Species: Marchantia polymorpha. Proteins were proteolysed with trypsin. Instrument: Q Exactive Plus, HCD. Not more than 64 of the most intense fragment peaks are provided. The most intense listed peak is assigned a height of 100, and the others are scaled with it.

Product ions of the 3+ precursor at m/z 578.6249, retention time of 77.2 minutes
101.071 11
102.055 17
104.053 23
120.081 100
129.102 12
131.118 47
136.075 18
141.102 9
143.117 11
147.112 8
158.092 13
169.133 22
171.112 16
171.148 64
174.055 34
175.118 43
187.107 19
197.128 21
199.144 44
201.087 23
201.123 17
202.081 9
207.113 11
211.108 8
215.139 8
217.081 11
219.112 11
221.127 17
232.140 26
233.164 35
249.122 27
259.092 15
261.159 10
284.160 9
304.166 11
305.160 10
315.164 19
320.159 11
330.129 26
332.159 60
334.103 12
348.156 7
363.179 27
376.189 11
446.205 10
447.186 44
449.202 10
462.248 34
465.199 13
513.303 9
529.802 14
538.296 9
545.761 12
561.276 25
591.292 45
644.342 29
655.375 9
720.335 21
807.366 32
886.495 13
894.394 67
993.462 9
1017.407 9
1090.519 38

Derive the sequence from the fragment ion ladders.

The precursor's neutral mass is 1732.853 Da, given m/z 578.6249 and charge 3+.

y ions read from the C-terminal end; the starting point is water plus a proton (19.018):
y1 175.118: +156.100 = R
y2 232.140: +57.022 = G
y3 363.179: +131.039 = M
y4 462.248: +99.069 = V
y5 591.292: +129.044 = E
y6 720.335: +129.043 = E
y7 807.366: +87.031 = S
y8 894.394: +87.028 = S
y9 993.462: +99.068 = V
y10 1090.519: +97.057 = P
Last y -> MH+ (whole peptide): 643.34 = a gap, not read here

For the b series, read from the N-terminus and start from a proton (1.007):
b2 199.144: +198.137 = perhaps V + V
b ion 513.303: +314.159 = possibly K + W (order not shown)
b ion 644.342: +131.039 = M

These steps get as far as (198.137 Da)(314.159 Da)MPVSSEEVMGR, leaving the gaps open.

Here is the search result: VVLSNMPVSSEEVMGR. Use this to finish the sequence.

198.137: VV, 198.137 by calculation
314.159: LSN, 314.159 by calculation
Whole peptide: calculated 1732.849 Da, measured 1732.853.

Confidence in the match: very strong
Matched peaks: 102.055: imm E, 104.053: imm M, 158.092: y1-NH3, 171.148: a2, 175.118: y1, 199.144: b2, 232.140: y2, 284.160: int PVS, 315.164: int LSN, 363.179: y3, 446.205: int LSNM, 462.248: y4, 513.303: b5, 545.761: y10²⁺, 591.292: y5, 644.342: b6, 720.335: y6, 807.366: y7, 894.394: y8, 993.462: y9, 1090.519: y10